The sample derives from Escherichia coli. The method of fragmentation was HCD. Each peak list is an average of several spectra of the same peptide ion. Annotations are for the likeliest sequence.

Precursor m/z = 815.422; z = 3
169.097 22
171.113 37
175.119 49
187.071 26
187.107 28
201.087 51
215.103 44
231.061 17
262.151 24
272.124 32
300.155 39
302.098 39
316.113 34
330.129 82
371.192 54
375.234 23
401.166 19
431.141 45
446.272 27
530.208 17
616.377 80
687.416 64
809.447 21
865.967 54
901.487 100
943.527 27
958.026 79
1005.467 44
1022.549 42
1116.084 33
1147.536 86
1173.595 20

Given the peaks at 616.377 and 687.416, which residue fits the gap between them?
The difference is 71.039, which corresponds to alanine (A), residue mass 71.037.

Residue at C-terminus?
Arginine, written R.

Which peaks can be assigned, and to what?
mz,ion
175.12,y1 +R
262.15,y2 +S
375.23,y3 +L
446.27,y4 +A
616.38,y6 +GL
687.42,y7 +A
943.53,y9 +QQ
865.97,y15^2
901.49,y16^2 +A
958.03,y17^2 +L
1022.55,y18^2 +E
215.10,b2 +VD
330.13,b3 +D
401.17,b4 +A
530.21,b5 +E
187.11,a2
171.11,internal-GL
187.07,internal-DA
201.09,internal-AE
231.06,internal-DD
302.10,internal-DDA
316.11,internal-DAE
371.19,internal-EQL
431.14,internal-DDAE

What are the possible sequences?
{"VDDAELANFREQLQQAGLALSR": "99%"}

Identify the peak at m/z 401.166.
m/z 401.166 is due to b4, that is, the first 4 residues (VDDA), charge 1+.

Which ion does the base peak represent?
That peak, m/z 901.487, is y16^2: the last 16 residues (ANFREQLQQAGLALSR), charge 2+.